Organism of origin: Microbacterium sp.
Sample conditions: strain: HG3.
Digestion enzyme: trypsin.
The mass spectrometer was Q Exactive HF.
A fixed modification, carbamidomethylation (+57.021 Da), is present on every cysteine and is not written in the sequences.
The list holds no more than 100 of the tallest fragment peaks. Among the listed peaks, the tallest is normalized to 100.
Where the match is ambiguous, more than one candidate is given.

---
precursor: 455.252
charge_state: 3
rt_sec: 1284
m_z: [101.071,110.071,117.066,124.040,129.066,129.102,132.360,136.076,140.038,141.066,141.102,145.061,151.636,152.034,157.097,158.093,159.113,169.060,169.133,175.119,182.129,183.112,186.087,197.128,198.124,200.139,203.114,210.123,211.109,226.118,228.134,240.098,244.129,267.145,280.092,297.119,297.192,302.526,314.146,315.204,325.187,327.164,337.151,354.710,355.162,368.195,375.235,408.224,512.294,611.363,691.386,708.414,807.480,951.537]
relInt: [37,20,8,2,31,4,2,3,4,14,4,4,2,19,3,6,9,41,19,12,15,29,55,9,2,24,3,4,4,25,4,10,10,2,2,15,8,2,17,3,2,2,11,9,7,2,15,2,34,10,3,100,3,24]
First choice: GQQVGSVPVHSLR 99%
Modifications: none; Backbone bonds with an ion: 9 of 12; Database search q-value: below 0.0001; Order taken from the database: G1-Q2, G5-S6, S11-L12
Peak identities: y6 708.414; b2 186.087; b2-NH3 169.060; imm Q 101.071; y4 512.294; internal VGS-H2O 226.118; internal QV-CO 200.139; y9 951.537; imm H 110.071; internal VP-CO 169.133; b3 314.146; b3-NH3 297.119; y3 375.235; y1 175.119; y5 611.363; internal VGS 244.129; internal VP 197.128; y6^2 354.710; internal GS-CO 117.066; a2 158.093; internal GS 145.061; internal QV 228.134; internal VG-CO 129.102; internal VG 157.097; y6-NH3 691.386; y7 807.480